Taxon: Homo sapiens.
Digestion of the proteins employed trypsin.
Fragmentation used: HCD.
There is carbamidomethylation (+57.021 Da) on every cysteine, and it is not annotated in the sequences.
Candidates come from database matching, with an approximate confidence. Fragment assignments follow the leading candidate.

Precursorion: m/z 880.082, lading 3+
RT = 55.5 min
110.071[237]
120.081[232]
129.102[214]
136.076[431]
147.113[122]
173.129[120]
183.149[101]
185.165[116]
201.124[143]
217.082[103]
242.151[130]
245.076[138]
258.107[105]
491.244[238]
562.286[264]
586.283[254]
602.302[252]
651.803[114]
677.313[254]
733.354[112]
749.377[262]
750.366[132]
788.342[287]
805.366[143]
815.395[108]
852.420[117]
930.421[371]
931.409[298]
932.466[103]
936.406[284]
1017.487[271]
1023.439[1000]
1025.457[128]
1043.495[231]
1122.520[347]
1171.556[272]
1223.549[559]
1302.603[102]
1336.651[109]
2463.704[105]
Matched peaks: 147.113 (y1 +K) | 491.244 (y4 +SEQ) | 562.286 (y5 +A) | 677.313 (y6 +D) | 805.366 (y7 +Q) | 936.406 (y8 +M) | 1023.439 (y9 +S) | 1122.520 (y10 +V) | 1223.549 (y11 +T) | 1336.651 (y12 +I) | 788.342 (b7) | 930.421 (b9 +AA) | 1043.495 (b10 +L) | 1171.556 (b11 +Q) | 586.283 (b11 2+) | 1302.603 (b12 +M) | 651.803 (b12 2+) | 129.102 (y1-H2O) | 750.366 (b14-NH3 2+) | 173.129 (internal TV-CO) | 201.124 (internal TV) | 217.082 (internal SE) | 242.151 (internal LQ) | 245.076 (internal DE) | 258.107 (internal EQ)
Ranked matches:
1. TKQDEADAALQMITVSMQDASEQK 0.99
Mods: none
Chemical formula: C107H180N30O43S2
Calculated mass: 2637.2262 Da
From protein: Cytoplasmic dynein 2 heavy chain 1 (DYNC2H1, Q8NCM8)
Protein's organism: Homo sapiens
Precursor neutral mass: 2637.224 Da
Residues whose order the peaks leave open: T1-D7, S21-Q23